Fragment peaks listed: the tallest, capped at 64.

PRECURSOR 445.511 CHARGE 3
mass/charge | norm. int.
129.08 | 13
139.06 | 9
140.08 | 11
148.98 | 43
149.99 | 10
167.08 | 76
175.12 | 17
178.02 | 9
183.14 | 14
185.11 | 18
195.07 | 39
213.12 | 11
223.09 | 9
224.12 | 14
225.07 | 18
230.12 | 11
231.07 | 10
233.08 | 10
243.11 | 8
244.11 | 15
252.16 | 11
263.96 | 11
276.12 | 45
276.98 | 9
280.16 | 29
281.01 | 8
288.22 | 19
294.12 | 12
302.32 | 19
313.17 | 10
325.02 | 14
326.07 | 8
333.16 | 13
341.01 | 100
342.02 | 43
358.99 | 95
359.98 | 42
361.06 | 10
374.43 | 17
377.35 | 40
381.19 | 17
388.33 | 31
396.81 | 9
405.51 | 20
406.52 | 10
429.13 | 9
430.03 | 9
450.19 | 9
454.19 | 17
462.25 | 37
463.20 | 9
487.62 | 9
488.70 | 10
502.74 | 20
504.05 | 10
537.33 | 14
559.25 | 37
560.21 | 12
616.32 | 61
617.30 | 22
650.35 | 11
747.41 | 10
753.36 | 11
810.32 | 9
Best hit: EMS(+79.97)PGHGPGETR (firm, 99%)
Bond coverage: 9 of 11
Taxon: Mus musculus
Precursor neutral mass: 1333.511 Da
Stretches of unproven order: E1-M2, G9-E10
Identified fragments: 175.12 -> y(1); 233.08 -> a(2); 243.11 -> b(2)-H2O; 276.12 -> y(2); 280.16 -> y(5)^2; 358.99 -> y(10)^3; 377.35 -> y(7)^2; 388.33 -> b(8)-H3PO4^2; 454.19 -> y(9)^2; 462.25 -> y(4); 463.20 -> y(4) 13C; 559.25 -> y(5); 560.21 -> y(5) 13C; 616.32 -> y(6); 617.30 -> y(6) 13C; 753.36 -> y(7); 810.32 -> y(8)

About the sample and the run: Organism(s): Mus musculus. Acquisition instrument: Orbitrap Fusion Lumos. Expect fragment mass errors of up to 0.5 m/z.